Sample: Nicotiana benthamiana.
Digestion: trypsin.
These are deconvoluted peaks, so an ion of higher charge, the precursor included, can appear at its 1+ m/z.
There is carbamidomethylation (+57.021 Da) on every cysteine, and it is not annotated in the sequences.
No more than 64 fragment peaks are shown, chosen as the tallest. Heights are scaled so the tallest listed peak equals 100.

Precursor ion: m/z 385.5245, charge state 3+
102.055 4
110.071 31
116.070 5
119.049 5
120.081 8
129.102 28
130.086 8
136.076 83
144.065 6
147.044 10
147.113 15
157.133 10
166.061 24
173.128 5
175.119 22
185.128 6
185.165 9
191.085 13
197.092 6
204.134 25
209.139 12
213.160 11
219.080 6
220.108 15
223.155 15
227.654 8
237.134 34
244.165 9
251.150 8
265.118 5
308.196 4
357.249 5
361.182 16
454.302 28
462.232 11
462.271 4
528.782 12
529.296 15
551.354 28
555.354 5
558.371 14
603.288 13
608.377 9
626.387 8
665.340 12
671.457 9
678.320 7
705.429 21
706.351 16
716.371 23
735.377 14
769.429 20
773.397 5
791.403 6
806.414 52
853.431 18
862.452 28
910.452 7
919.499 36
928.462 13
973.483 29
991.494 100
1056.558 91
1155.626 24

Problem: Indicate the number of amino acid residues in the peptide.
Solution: The peptide is 9 residues long.

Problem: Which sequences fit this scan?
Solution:
1. YERPFTGER	secure

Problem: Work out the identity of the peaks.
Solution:
102.055: imm E
120.081: imm F
136.076: imm Y
175.119: y_1
265.118: a_2
361.182: y_3
462.232: y_4
706.351: y_6
862.452: y_7
973.483: y_8-H2O
991.494: y_8

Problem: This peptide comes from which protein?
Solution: Uncharacterized protein LOC104212550 (LOC104212550, A0A1U7VEA6, Nicotiana sylvestris), residues 253 to 261; it is shared, with other genes numbering 2.

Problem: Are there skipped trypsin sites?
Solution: No, none.